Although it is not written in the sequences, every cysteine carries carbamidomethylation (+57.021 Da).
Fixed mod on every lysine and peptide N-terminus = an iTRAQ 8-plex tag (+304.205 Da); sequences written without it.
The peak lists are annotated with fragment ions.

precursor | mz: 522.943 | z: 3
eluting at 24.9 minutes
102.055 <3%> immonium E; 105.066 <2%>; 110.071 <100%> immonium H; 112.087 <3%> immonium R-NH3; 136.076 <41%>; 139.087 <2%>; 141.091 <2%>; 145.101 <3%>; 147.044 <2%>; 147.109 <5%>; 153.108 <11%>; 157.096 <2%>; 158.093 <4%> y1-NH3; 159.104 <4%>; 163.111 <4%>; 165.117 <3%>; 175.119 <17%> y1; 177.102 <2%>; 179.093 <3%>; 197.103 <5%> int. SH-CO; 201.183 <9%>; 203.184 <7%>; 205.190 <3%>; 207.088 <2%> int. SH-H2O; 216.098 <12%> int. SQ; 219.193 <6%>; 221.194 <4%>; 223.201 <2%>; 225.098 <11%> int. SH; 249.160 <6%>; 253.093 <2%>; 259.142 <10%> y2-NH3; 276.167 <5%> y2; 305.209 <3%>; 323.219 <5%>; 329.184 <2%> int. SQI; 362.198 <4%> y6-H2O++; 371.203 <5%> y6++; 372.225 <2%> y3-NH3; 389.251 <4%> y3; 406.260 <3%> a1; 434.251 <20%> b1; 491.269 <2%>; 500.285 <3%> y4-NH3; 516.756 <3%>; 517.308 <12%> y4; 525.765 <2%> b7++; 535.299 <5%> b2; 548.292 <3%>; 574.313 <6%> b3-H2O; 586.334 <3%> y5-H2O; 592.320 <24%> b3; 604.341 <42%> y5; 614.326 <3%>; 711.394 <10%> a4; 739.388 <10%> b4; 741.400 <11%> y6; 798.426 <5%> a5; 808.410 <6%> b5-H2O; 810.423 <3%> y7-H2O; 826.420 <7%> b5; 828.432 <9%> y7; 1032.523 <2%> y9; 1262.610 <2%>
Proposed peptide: ETGFSHSQITR, very high, 99%
Chemical formula: C60[13C]7H107N20[15N]O22
Monoisotopic mass: 1565.8105 Da
Bonds covered: 10 of 10
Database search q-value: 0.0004
Protein: Calcineurin like EF-hand protein 1 (CHP1, A0A452FN53)
Position in protein: 20-30
Protein's organism: Capra hircus
Measured neutral mass: 1565.807 Da

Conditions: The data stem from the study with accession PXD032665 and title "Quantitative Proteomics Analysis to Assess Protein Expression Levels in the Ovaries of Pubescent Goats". The sample was obtained from Capra hircus. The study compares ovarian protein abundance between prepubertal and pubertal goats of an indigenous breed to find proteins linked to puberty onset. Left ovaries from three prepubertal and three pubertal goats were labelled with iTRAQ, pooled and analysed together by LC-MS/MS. Conditions of this sample: strain: Anhui white goat; material: ovary; itraq mix: prepubertal and pubertal ovaries. Protein cleavage by trypsin. Recorded on Q Exactive HF.